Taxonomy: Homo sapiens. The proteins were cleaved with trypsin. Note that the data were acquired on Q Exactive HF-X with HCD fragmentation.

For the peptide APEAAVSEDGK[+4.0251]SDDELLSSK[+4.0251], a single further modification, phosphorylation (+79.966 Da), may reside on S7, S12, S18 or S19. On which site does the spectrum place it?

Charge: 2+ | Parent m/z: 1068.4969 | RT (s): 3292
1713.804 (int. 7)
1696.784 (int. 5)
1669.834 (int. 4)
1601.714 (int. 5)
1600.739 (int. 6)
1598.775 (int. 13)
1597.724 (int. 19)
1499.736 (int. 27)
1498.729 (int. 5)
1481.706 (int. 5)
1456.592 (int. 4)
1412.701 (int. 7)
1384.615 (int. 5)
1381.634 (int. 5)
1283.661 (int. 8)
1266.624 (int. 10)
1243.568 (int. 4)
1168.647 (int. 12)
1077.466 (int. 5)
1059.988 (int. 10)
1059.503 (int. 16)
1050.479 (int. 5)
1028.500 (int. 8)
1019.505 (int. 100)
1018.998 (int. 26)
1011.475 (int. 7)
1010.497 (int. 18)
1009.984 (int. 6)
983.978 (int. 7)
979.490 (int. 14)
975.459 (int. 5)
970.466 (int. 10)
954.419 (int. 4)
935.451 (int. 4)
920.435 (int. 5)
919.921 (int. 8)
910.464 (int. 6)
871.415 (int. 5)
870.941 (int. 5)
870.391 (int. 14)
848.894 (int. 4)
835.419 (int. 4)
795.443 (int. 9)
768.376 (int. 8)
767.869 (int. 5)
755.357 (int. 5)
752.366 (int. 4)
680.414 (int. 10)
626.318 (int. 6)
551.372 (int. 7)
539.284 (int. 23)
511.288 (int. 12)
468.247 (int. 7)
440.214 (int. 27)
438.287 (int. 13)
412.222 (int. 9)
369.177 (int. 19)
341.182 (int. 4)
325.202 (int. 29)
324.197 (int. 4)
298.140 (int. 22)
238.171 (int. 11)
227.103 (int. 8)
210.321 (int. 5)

It is on S12, making the peptide APEAAVSEDGK[+4.0251]S[+79.9663]DDELLSSK[+4.0251]. Modification at S12 explains b(7) at 626.318, b(9) at 870.391 and y(11) at 1266.624; modification at S7 does not. On the basis of y(3) at 325.202, y(4) at 438.287 and y(6) at 680.414, the site that fits is S12, not S18. Supporting ion data: y(2) at 238.171, y(3) at 325.202 and y(4) at 438.287. Fit: S12, not S19.

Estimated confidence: firm
Explained peaks: 1019.505 = precursor-H3PO4^2; 325.202 = y(3); 440.214 = b(5); 1499.736 = y(14)-H3PO4; 539.284 = b(6); 298.140 = b(3); 369.177 = b(4); 1597.724 = y(14); 1059.503 = precursor-H2O^2; 979.490 = y(9)-H3PO4; 870.391 = b(9); 438.287 = y(4); 511.288 = a(6); 1168.647 = y(11)-H3PO4; 238.171 = y(2); 680.414 = y(6); 1266.624 = y(11); 1059.988 = precursor-NH3^2; 412.222 = a(5); 795.443 = y(7); 1283.661 = y(12)-H3PO4; 227.103 = PE internal; 919.921 = y(17)^2; 1713.804 = b(17)-H3PO4; 1412.701 = y(13)-H3PO4; 983.978 = y(19)-H3PO4^2; 468.247 = PEAAV internal; 551.372 = y(5); 626.318 = b(7); 1600.739 = b(16)-H3PO4; 910.464 = y(8); 1381.634 = y(12); 1077.466 = y(9); 870.941 = y(17)-H3PO4^2; 975.459 = y(18)-H2O^2; 755.357 = b(8); 1696.784 = y(15); 848.894 = y(15)^2; 1669.834 = y(16)-H3PO4; 935.451 = y(18)-H3PO4^2; 835.419 = y(16)-H3PO4^2; 1456.592 = b(14); 1243.568 = b(13)-H3PO4; 341.182 = a(4)